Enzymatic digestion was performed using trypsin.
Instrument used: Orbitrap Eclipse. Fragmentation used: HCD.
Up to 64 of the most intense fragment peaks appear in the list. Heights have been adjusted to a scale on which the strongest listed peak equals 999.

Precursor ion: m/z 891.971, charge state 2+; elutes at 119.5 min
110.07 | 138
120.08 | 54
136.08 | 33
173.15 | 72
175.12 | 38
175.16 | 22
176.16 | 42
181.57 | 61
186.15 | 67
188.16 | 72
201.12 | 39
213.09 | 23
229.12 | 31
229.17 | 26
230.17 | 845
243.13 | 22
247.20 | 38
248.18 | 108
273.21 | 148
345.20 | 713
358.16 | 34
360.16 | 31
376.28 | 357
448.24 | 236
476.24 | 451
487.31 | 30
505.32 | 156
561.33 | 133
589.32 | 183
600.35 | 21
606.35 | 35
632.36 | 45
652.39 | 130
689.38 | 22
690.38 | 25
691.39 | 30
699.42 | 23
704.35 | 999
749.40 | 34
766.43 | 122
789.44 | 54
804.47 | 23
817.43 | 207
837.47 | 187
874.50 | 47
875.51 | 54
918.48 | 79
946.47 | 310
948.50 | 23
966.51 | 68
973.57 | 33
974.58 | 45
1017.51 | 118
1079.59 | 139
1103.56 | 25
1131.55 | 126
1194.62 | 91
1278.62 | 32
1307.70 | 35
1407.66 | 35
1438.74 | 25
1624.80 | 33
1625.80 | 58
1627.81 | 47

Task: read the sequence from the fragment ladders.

The 2+ precursor at m/z 891.971 corresponds to a neutral mass of 1781.927 Da.

Starting from water plus a proton (19.018), the y series reads from the C-terminus:
y1 376.28: +357.26 = K(+229.16)
y2 505.32: +129.04 = E
y3 652.39: +147.07 = F
y4 766.43: +114.04 = N
y5 837.47: +71.04 = A
y6 966.51: +129.04 = E
y7 1079.59: +113.08 = L/I
y8 1194.62: +115.03 = D
y9 1307.70: +113.08 = L/I
y10 1438.74: +131.04 = M
Delta mass, final y ion to intact peptide (MH+): 344.19 = D with the terminal +229.16

b ions: N-terminus first, starting mass one proton (1.007):
b1 345.20: +344.19 = D with the terminal +229.16
b2 476.24: +131.04 = M
b3 589.32: +113.08 = L/I
b4 704.35: +115.03 = D
b5 817.43: +113.08 = L/I
b6 946.47: +129.04 = E
b7 1017.51: +71.04 = A
b8 1131.55: +114.04 = N
b9 1278.62: +147.07 = F
b10 1407.66: +129.04 = E
MH+ minus water minus the last b ion: 357.26 = K(+229.16)

Assigned peptide (tmt)-DMIDLEANFEK(tmt), theoretical mass 1781.928 Da. Caveat: nothing in these steps tells L from I.

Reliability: 0.99
Annotated peaks:
ion	m/z
immonium F	120.08
int ID-CO	201.12
int ID	229.12
tag ion	230.17
int LE	243.13
b1	345.20
int DLE	358.16
int MID	360.16
y1	376.28
a2	448.24
b2	476.24
y2-H2O	487.31
y2	505.32
a3	561.33
b3	589.32
y3	652.39
b4	704.35
y4-NH3	749.40
y4	766.43
a5	789.44
b5	817.43
y5	837.47
a6	918.48
b6	946.47
y6-H2O	948.50
y6	966.51
b7	1017.51
y7	1079.59
a8	1103.56
b8	1131.55
y8	1194.62
b9	1278.62
y9	1307.70
b10	1407.66
y10	1438.74